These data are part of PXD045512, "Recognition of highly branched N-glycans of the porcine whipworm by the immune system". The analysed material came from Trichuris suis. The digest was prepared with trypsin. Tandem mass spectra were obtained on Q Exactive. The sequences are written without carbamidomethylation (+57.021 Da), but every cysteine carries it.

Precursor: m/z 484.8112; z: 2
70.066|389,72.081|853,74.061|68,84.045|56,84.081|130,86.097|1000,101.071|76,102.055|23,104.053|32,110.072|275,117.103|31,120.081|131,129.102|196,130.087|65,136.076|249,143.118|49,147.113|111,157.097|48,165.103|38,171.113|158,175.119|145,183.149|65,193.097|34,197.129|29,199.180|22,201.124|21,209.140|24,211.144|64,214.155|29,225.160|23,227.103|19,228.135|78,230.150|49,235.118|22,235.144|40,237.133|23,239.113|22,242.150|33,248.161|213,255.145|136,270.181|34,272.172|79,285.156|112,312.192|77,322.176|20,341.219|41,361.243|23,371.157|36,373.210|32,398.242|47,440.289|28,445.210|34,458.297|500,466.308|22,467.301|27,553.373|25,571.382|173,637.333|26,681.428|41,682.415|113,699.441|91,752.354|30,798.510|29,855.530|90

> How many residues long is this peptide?
Its length is 9 residues.

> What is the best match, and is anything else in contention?
LGVQLPITK
Conf.: 99%

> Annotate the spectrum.
70.066 is immonium P, 72.081 is immonium V, 74.061 is immonium T, 84.045 is immonium Q-NH3, 84.081 is immonium K-NH3, 86.097 is immonium L/I, 101.071 is immonium Q, 129.102 is y1-H2O+, 130.087 is y1-NH3+, 143.118 is a2+, 147.113 is y1+, 157.097 is internal GV, 171.113 is b2+, 183.149 is internal LP-CO, 211.144 is internal LP, 214.155 is internal QL-CO, 228.135 is internal VQ, 230.150 is y2-H2O+, 242.150 is internal QL, 248.161 is y2+, 270.181 is b3+, 285.156 is internal GVQ, 312.192 is internal PIT, 341.219 is y6-H2O++, 361.243 is y3+, 398.242 is b4+, 440.289 is y4-H2O+, 458.297 is y4+, 553.373 is y5-H2O+, 571.382 is y5+, 681.428 is y6-H2O+, 682.415 is y6-NH3+, 699.441 is y6+, 798.510 is y7+, 855.530 is y8+

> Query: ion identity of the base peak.
That's immonium L/I at m/z 86.097, in other words the immonium ion of leucine or isoleucine.

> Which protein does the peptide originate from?
glucuronosyltransferase (M514_07687, A0A085MXI7), residues 419 to 427; it is shared, with other genes numbering 1.